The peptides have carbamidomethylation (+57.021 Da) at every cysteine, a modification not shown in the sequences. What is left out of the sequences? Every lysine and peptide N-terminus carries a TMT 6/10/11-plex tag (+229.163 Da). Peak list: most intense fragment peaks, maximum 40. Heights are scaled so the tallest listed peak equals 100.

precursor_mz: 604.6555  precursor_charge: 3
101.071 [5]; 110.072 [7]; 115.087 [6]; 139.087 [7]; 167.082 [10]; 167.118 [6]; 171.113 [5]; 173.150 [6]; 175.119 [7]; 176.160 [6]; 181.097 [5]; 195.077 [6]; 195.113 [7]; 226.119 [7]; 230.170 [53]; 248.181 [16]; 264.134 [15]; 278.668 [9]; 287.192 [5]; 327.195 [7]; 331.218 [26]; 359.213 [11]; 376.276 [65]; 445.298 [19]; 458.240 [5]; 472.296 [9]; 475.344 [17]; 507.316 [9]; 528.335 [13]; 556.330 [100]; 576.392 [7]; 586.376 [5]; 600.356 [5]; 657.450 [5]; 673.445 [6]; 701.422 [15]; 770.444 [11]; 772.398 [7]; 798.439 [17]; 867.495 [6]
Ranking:
1. TPQPPPPS[+79.9663]PPMK (prob. 0.99)
Elemental formula: C74[13C]8H133N16[15N]2O23PS
Theoretical neutral mass: 1810.9458 Da
Error: -0.6 ppm
Bond coverage: 5 of 11
Source protein: Proline-rich protein 14 (PRR14, Q9BWN1)
Position in protein: 270-281
Organism: Homo sapiens
Precursor neutral mass: 1810.945 Da
Residues the ladder does not order: P2-Q3, P4-S8
Annotated peaks:
imm(Q): 101.071
int PP-28: 167.118
int PP: 195.113
int PQ: 226.119
tag ion: 230.170
b(1): 331.218
y(1): 376.276
y(2): 507.316
a(3): 528.335
b(3): 556.330
y(4): 701.422
y(5)-98: 770.444
y(6)-98: 867.495

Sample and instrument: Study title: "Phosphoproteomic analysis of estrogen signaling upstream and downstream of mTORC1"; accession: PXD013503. Organism of origin: Homo sapiens. Experimental condition: strain: MCF-7; material: cells; mixed conditions: estrogen; estrogen plus rapamycin. The spectra were recorded on Q Exactive.